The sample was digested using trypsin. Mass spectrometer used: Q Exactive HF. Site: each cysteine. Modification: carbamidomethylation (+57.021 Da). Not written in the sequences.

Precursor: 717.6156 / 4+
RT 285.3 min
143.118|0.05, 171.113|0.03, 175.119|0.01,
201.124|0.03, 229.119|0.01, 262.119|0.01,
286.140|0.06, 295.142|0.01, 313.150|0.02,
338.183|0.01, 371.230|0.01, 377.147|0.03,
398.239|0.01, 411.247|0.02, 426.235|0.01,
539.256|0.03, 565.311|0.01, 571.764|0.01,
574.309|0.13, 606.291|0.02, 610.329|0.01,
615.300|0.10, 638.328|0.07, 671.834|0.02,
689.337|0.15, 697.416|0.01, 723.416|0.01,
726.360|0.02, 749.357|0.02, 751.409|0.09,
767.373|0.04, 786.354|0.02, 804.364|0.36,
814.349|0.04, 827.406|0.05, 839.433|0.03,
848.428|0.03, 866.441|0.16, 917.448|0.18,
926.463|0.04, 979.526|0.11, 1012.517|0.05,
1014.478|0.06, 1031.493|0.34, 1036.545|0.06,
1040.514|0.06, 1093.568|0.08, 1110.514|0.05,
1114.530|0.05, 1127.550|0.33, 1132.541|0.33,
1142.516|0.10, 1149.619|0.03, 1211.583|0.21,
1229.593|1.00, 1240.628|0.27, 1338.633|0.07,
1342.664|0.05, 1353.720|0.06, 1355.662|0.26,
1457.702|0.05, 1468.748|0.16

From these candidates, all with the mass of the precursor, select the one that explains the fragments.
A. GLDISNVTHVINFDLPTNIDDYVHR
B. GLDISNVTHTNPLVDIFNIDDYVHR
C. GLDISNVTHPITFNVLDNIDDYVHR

Best fit: A
How many b and y ions does each candidate match? 15 for A, 9 for B and 9 for C.

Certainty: 99%
Fragment annotation:
* 143.12 = a2+
* 171.11 = b2+
* 175.12 = y1+
* 201.12 = int(IS)
* 229.12 = int(LD)
* 262.12 = int(NF)
* 286.14 = b3+
* 295.14 = int(PTN-H2O)
* 313.15 = int(PTN)
* 338.18 = int(VTH)
* 377.15 = int(NFD)
* 411.25 = y3+
* 426.24 = int(LPTN)
* 574.31 = y4+
* 606.29 = y10-H2O++
* 615.30 = y10++
* 689.34 = y5+
* 786.35 = y6-H2O+
* 804.36 = y6+
* 917.45 = y7+
* 1031.49 = y8+
* 1036.55 = b10+
* 1114.53 = y9-H2O+
* 1132.54 = y9+
* 1149.62 = b11+
* 1211.58 = y10-H2O+
* 1229.59 = y10+
* 1457.70 = y12+